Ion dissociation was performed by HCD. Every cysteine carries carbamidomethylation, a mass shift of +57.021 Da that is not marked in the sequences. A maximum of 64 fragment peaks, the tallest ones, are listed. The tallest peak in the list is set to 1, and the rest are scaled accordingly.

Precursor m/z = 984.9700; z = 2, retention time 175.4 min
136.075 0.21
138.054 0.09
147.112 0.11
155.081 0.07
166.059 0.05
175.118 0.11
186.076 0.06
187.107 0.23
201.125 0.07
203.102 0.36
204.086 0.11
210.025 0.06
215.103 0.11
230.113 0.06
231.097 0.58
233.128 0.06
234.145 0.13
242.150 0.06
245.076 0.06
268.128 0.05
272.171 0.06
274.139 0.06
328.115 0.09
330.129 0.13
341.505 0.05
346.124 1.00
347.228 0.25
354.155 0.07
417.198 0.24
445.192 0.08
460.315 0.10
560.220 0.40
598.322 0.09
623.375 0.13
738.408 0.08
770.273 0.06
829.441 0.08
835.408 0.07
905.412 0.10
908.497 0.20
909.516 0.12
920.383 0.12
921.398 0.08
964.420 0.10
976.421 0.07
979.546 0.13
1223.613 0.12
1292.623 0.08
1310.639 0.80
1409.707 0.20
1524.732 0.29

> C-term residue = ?
Lysine, i.e. K.

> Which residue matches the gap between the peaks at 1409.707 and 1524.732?
That is a gap of 115.025, so it matches aspartate (D) (residue mass 115.027).

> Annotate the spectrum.
y1 +K at 147.112 | y2 +S at 234.145 | y3 +L at 347.228 | y4 +L at 460.315 | y5 +Y at 623.375 | y6 +D at 738.408 | y8 +GL at 908.497 | y9 +A at 979.546 | y11 +DE at 1223.613 | y12 +S at 1310.639 | y13 +V at 1409.707 | y14 +D at 1524.732 | b2 +TE at 231.097 | b3 +D at 346.124 | b4 +V at 445.192 | b5 +D at 560.220 | y12-H2O at 1292.623 | b3-H2O at 328.115 | a2 at 203.102 | a4 at 417.198 | int VS at 187.107 | int LS at 201.125 | int DV at 215.103 | int AGL at 242.150 | int ED at 245.076 | int DVD at 330.129 | Imm-Y at 136.075

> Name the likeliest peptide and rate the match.
TEDVDVSDEAGLDYLLSK [near certain]

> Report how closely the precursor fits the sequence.
Calculation gives m/z 984.9678, hence an error of +2.2 ppm.

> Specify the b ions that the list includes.
b2, b3, b4 and b5.

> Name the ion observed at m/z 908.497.
At m/z 908.497: y8, corresponding to the last 8 residues (GLDYLLSK), charge 1+.